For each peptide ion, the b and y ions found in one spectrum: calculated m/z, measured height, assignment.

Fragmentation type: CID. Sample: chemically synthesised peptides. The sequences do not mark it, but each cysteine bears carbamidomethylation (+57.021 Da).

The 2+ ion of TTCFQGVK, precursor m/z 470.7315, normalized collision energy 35
147.113	9	y1+
203.103	20	b2+
303.203	9	y3+
363.133	3	b3+
369.684	20	y6++
420.208	9	y7++
431.261	6	y4+
578.330	17	y5+
738.360	100	y6+
794.350	11	b7+

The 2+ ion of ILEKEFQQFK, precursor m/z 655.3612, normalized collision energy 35
227.175	8	b2+
294.181	23	y2+
356.218	6	b3+
413.708	1	y6++
422.240	16	y3+
444.745	3	b7++
477.756	2	y7++
484.313	21	b4+
508.774	5	b8++
542.277	5	y8++
550.298	19	y4+
582.308	8	b9++
598.819	11	y9++
613.356	41	b5+
697.367	71	y5+
760.424	23	b6+
826.409	100	y6+
888.483	25	b7+
954.504	2	y7+
1016.541	38	b8+
1083.547	3	y8+
1163.609	36	b9+

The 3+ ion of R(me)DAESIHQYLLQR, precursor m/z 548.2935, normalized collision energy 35
175.119	6	y1+
243.619	1	b4++
265.176	1	y4++
286.151	6	b2+
287.135	2	b5++
303.178	10	y2+
357.188	2	b3+
410.737	5	y6++
412.206	65	b7++
416.262	22	y3+
476.236	100	b8++
479.267	49	y7++
486.231	19	b4+
529.346	50	y4+
535.809	15	y8++
557.767	31	b9++
573.263	17	b5+
579.325	13	y9++
614.309	24	b10++
670.852	10	b11++
679.365	9	y11++
686.347	95	b6+
692.409	88	y5+
734.881	11	b12++
736.878	6	y12++
820.468	76	y6+
823.406	25	b7+
957.526	7	y7+